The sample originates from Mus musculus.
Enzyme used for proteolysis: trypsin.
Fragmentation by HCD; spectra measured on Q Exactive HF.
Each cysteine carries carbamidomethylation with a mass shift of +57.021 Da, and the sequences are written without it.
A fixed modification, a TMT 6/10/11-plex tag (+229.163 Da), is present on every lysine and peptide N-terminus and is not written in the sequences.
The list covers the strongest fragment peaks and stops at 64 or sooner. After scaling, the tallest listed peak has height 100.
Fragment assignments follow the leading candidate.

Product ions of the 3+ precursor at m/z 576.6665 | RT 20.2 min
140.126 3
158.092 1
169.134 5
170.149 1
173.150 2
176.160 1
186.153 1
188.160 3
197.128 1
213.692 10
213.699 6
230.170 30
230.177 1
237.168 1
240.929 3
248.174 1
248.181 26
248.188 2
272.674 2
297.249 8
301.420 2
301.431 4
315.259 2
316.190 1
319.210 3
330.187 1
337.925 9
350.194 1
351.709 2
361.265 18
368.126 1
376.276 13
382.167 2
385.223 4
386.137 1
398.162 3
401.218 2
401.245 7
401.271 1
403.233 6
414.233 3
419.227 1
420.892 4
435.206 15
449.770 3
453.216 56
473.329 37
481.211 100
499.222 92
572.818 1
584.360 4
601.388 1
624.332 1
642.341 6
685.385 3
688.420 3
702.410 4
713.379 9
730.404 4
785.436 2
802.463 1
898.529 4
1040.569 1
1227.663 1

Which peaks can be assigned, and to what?
376.276 is y1 +K | 473.329 is y2 +P | 237.168 is y2^2+ | 601.388 is y3 +Q | 688.420 is y4 +S | 802.463 is y5 +N | 330.187 is b4^2+ | 730.404 is b5 +A | 414.233 is b6^2+ +P | 1040.569 is b8 +VN | 584.360 is y3-NH3 | 785.436 is y5-NH3 | 642.341 is b4-NH3 | 713.379 is b5-NH3 | 702.410 is a5 | 230.170 is tag ion

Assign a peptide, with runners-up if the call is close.
1. GRESAPVNSQPK 99%